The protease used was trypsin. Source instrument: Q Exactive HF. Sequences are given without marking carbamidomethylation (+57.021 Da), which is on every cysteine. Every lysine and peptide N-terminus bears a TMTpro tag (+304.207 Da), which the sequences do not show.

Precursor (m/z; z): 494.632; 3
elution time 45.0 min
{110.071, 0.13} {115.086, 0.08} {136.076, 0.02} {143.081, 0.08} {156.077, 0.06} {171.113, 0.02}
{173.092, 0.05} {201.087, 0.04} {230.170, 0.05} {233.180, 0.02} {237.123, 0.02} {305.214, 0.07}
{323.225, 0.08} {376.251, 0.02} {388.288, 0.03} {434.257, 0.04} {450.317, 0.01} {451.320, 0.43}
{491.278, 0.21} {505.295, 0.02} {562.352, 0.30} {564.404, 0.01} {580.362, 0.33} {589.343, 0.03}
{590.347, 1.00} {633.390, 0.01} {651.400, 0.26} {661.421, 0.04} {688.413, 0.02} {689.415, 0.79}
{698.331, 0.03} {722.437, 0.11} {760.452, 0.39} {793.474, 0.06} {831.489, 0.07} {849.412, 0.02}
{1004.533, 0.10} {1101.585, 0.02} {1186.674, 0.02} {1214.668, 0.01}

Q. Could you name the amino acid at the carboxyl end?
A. Lysine [K].

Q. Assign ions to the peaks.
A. 451.320 y1, 580.362 y2, 651.400 y3, 722.437 y4, 793.474 y5, 434.257 b1, 491.278 b2, 590.347 b3, 689.415 b4, 760.452 b5, 831.489 b6, 633.390 y3-H2O, 562.352 a3, 661.421 a4, 115.086 internal-AA-CO, 143.081 internal-AA, 171.113 internal-VA, 173.092 internal-AE-CO, 201.087 internal-AE, 305.214 whole tag

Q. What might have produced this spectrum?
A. EGVVAAAEK [near certain]

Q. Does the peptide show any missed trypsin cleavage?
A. Missed cleavages: none.

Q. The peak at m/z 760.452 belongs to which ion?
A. The annotation at m/z 760.452 is b5, which stands for the first 5 residues (EGVVA), charge 1+.

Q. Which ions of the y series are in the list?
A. y1, y2, y3, y4 and y5.

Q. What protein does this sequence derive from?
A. Alpha-synuclein (Snca, P37377), residues 13 to 21 (shared; other genes: 1).